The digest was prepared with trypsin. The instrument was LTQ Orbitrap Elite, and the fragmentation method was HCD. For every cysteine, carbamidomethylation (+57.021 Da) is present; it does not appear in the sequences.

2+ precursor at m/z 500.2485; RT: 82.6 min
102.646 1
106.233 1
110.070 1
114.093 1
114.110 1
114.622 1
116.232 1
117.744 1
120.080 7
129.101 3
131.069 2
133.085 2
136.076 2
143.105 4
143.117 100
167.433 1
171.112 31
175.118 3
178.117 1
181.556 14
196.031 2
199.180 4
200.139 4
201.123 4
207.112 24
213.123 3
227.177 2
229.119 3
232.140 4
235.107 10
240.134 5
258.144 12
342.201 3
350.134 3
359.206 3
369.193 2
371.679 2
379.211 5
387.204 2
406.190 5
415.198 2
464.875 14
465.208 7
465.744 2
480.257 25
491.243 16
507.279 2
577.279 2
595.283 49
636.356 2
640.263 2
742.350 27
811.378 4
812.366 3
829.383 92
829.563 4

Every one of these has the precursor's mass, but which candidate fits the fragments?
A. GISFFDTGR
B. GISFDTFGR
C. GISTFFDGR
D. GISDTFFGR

B, GISFDTFGR. Count of matched b and y ions: 9 for A, 11 for B, 8 for C and 9 for D.

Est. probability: 0.99
Ion assignments: {"y1+": 175.118, "y2+": 232.140, "y3+": 379.211, "y4+": 480.257, "y5+": 595.283, "y6+": 742.350, "y6++": 371.679, "y7+": 829.383, "y7++": 415.198, "b2+": 171.112, "b3+": 258.144, "y5-H2O+": 577.279, "y7-H2O+": 811.378, "y7-NH3+": 812.366, "y7-H2O++": 406.190, "b3-H2O+": 240.134, "b4-H2O+": 387.204, "a2+": 143.117, "parent-H2O++": 491.243, "int(IS)": 201.123, "int(SF-CO)": 207.112, "int(SF)": 235.107, "int(SFD)": 350.134, "imm F": 120.080}